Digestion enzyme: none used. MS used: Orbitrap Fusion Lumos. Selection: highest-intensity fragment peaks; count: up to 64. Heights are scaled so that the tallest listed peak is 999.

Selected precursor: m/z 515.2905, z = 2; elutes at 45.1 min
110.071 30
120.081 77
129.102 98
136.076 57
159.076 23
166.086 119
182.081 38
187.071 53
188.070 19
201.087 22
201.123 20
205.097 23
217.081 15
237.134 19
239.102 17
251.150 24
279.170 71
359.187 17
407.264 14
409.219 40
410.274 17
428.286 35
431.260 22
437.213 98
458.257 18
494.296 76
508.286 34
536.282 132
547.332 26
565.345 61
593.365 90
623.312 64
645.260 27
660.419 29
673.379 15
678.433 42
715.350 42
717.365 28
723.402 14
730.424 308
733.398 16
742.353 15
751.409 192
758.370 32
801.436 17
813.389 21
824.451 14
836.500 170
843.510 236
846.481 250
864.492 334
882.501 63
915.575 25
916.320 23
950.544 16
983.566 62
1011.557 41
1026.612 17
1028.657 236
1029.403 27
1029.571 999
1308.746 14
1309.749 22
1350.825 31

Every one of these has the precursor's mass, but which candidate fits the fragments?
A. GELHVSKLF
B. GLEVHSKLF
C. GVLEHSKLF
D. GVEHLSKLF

A, sequence GELHVSKLF. Matched b and y ions by option: 13 for A, 9 for B, 8 for C and 8 for D.

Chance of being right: 99%
Fragment assignments:
1029.571  precursor
864.492  b8
730.424  y6
846.481  b8-H2O
843.510  y7
751.409  b7
836.500  a8
536.282  b5
166.086  y1
437.213  b4
593.365  y5
120.081  immonium F
494.296  y4
279.170  y2
623.312  b6
187.071  b2
409.219  a4
428.286  int. VSKL
508.286  a5
110.071  immonium H
251.150  int. LH
159.076  a2
237.134  int. HV
733.398  b7-H2O
407.264  y3